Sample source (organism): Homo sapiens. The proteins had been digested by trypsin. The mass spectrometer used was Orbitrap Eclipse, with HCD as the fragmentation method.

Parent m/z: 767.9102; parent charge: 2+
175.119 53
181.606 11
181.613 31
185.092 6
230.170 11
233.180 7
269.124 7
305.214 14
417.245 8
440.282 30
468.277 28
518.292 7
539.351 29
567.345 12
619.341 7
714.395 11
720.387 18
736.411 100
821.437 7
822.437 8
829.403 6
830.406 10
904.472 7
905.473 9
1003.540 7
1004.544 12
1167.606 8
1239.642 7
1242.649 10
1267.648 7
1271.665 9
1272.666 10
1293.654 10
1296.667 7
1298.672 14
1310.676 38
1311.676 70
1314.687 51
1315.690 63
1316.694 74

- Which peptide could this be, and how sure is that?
  (tmtpro)-YVM(ox)TTTTLER - 0.99

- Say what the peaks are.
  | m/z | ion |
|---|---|
| 175.12 | y1 |
| 305.21 | intact tag |
| 417.25 | y3 |
| 440.28 | a1 |
| 468.28 | b1 |
| 518.29 | y4 |
| 539.35 | a2 |
| 567.35 | b2 |
| 619.34 | y5 |
| 720.39 | y6 |
| 821.44 | y7 |
| 904.47 | y8-CH4SO |
| 1003.54 | y9-CH4SO |

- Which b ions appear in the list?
  b1 and b2.

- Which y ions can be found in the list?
  y1, y3, y4, y5, y6 and y7.

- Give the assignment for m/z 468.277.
  The peak at m/z 468.277 belongs to b1, i.e. the first residue (Y), charge 1+.